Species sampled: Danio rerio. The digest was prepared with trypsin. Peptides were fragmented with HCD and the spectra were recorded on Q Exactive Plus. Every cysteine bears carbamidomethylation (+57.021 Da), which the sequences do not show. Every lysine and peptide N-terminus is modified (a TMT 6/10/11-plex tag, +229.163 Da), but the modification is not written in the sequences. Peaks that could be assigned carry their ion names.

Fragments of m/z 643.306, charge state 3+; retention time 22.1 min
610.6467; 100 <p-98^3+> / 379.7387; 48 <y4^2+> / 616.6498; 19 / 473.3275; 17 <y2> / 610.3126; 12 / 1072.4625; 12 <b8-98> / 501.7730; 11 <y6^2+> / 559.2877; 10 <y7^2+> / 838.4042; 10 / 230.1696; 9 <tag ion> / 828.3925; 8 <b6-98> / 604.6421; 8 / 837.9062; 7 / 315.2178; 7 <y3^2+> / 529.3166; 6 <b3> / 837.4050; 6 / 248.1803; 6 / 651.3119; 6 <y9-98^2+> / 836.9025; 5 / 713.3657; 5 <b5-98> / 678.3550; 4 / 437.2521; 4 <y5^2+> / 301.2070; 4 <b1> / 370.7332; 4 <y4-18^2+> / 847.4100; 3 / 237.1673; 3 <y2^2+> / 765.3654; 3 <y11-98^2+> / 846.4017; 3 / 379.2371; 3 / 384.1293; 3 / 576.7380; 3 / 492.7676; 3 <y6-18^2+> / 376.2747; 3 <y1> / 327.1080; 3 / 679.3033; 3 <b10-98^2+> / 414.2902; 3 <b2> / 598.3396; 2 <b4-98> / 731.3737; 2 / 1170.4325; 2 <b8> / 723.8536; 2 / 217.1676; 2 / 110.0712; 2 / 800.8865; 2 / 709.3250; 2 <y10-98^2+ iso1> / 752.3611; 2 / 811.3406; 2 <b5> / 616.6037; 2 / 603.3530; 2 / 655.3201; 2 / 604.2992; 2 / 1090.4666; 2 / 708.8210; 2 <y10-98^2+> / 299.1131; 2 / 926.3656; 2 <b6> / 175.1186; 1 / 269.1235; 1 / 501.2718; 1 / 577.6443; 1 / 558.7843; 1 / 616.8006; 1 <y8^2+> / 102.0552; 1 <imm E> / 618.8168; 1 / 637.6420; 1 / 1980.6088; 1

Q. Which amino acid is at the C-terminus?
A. K (lysine).

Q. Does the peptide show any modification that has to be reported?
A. Yes. The peptide carries the following: phosphorylation on S4.

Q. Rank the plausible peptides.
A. ALDS(+79.97)DDEDERPK, 0.99

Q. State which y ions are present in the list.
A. y1, y2, y3, y4, y5, y6, y7 and y8.

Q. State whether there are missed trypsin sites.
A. No, none.

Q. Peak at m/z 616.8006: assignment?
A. The signal at m/z 616.8006 corresponds to y8^2+, namely the last 8 residues (DDEDERPK), charge 2+.